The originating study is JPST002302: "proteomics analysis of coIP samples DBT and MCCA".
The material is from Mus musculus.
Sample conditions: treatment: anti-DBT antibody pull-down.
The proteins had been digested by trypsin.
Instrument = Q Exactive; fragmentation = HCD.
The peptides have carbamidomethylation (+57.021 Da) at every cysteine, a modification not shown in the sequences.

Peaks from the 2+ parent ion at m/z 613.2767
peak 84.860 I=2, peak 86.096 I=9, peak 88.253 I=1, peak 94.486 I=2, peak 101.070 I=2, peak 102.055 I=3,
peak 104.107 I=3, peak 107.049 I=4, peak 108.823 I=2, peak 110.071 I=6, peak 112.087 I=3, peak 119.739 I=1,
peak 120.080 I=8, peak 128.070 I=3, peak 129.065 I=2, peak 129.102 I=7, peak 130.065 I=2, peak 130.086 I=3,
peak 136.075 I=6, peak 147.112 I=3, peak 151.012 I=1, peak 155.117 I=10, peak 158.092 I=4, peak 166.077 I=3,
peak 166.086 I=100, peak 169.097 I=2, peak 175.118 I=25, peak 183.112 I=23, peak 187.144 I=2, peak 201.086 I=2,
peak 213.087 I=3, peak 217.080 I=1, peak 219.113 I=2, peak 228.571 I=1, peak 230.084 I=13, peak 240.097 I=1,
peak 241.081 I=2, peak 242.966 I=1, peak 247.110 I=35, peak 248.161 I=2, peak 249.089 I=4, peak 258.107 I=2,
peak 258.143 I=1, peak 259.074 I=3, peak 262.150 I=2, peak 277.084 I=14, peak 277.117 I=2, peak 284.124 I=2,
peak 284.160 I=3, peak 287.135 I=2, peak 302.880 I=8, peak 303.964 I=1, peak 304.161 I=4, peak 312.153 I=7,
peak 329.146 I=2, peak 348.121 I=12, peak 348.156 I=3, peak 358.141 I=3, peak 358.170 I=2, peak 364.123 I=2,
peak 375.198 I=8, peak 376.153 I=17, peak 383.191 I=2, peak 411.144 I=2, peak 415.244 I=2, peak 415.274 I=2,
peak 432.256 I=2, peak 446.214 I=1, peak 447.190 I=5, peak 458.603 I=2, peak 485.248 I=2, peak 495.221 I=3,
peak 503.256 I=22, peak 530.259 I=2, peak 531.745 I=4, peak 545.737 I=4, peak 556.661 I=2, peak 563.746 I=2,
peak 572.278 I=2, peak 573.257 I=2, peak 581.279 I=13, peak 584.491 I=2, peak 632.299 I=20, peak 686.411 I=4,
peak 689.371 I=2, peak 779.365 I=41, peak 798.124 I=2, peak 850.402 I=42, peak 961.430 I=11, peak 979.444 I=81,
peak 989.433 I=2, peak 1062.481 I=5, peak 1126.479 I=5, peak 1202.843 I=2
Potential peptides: {"VM(+15.99)EAFEQAER": "99%"}
Elemental formula: C51H80N14O19S; Precursor error: -4.6 ppm; Intensity explained: 64%; Backbone bonds with an ion: 9 of 9; Source protein: 2-oxoisovalerate dehydrogenase subunit alpha, mitochondrial (Bckdha, P50136); Protein positions: 387-396; Order not fixed by the main ion series: none
Labelled peaks: imm. Q at 101.07 | imm. E at 102.06 | imm. R-NH3 at 112.09 | imm. F at 120.08 | y1-NH3 at 158.09 | y1 at 175.12 | b2-CH4SO at 183.11 | EA internal at 201.09 | a2 at 219.11 | EQ-H2O internal at 240.10 | b2 at 247.11 | M(+15.99)E-CO internal at 249.09 | EQ internal at 258.11 | M(+15.99)E-H2O internal at 259.07 | M(+15.99)E internal at 277.08 | FE internal at 277.12 | y2-NH3 at 287.14 | y2 at 304.16 | b3-CH4SO at 312.15 | EQA internal at 329.15 | M(+15.99)EA internal at 348.12 | a3 at 348.16 | b3-H2O at 358.14 | y3-NH3 at 358.17 | y3 at 375.20 | b3 at 376.15 | b4-CH4SO at 383.19 | b4 at 447.19 | y4-H2O at 485.25 | y4 at 503.26 | b5-CH4SO at 530.26 | y9-CH4SO^2+ at 531.75 | y9^2+ at 563.75 | precursor-CH4SO^2+ at 581.28 | y5 at 632.30 | y6 at 779.37 | y7 at 850.40 | y8-H2O at 961.43 | y8 at 979.44 | y9-CH4SO at 1062.48 | y9 at 1126.48